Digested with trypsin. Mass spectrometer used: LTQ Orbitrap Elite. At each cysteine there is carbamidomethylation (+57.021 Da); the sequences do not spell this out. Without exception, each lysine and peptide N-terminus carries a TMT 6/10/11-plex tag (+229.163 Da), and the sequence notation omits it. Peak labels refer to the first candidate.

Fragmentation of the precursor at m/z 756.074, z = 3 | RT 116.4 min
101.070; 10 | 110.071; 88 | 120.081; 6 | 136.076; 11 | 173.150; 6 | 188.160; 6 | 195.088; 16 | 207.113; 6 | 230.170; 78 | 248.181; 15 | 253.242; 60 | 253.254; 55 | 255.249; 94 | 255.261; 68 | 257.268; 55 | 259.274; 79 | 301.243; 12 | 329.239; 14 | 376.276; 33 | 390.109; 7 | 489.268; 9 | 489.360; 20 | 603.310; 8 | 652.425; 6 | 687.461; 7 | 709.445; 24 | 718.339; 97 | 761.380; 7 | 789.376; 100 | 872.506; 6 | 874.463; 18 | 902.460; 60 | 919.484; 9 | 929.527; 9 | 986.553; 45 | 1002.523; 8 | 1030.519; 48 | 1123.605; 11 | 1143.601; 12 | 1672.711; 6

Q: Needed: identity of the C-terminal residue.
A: Lysine, written K.

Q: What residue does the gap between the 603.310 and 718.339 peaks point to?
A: The gap amounts to 115.029; the matching residue is aspartate (D) at residue mass 115.027.

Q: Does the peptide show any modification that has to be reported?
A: Negative.

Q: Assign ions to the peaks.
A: {"y(1)": 376.276, "y(2)": 489.360, "y(3)": 652.425, "y(4)": 709.445, "y(5)": 872.506, "y(6)": 929.527, "y(7)": 986.553, "y(8)": 1123.605, "b(1)": 329.239, "b(2)": 489.268, "b(3)": 603.310, "b(4)": 718.339, "b(5)": 789.376, "b(6)": 902.460, "b(7)": 1030.519, "b(8)": 1143.601, "a(1)": 301.243, "a(5)": 761.380, "a(6)": 874.463, "a(7)": 1002.523, "internal HG": 195.088, "internal CND": 390.109, "imm(Q)": 101.070, "imm(H)": 110.071, "imm(Y)": 136.076, "cleaved tag": 230.170}

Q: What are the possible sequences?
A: VCNDALQLHGGYGYLK
Probability: 0.99

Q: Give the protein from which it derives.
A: Isobutyryl-CoA dehydrogenase, mitochondrial (MGAL_10B036585, A0A8B6BVU6), residues 369 to 384; it is shared, with other genes numbering 1.

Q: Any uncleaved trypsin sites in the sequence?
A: It has none.

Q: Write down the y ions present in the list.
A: y1, y2, y3, y4, y5, y6, y7 and y8.

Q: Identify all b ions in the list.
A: b1, b2, b3, b4, b5, b6, b7 and b8.